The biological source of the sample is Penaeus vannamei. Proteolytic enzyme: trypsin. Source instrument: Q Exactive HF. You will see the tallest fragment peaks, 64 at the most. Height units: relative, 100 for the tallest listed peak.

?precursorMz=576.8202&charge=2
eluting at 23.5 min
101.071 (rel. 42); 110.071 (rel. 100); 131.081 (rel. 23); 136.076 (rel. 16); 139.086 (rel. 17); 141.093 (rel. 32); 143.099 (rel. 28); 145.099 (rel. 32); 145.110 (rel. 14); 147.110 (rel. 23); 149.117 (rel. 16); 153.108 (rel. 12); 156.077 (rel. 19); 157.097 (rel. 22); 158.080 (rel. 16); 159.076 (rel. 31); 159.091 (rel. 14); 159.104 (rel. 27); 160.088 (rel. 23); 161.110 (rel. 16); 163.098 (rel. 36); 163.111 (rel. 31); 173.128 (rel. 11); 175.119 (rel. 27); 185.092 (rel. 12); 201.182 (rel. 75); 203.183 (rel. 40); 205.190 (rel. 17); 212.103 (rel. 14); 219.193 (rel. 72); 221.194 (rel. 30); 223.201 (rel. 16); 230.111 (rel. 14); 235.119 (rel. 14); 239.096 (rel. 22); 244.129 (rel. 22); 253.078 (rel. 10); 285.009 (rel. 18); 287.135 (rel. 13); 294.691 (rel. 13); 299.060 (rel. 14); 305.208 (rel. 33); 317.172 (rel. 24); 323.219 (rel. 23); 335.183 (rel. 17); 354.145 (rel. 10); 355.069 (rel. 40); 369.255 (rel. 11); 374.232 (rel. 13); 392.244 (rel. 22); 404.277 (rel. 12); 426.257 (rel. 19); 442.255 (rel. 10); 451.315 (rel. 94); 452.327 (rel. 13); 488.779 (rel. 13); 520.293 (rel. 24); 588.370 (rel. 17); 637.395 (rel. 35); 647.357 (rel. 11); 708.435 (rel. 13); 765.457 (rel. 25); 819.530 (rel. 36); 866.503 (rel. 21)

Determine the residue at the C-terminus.
Lysine (K)

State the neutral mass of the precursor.
Using (m/z − 1.00728) × 2, the mass is 1151.626 Da.

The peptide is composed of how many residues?
Length: 8 residues.

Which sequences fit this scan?
SAQTGAWK[iTRAQ8plex] (prob. 99%)

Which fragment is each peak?
* 451.315 = y1
* 637.395 = y2
* 708.435 = y3
* 765.457 = y4
* 866.503 = y5
* 159.076 = b2
* 287.135 = b3
* 488.779 = y6-H2O++
* 131.081 = a2
* 101.071 = imm. Q
* 159.091 = imm. W

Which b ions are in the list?
b2 and b3.

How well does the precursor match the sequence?
The computed m/z is 576.8194; the error is therefore +1.4 ppm.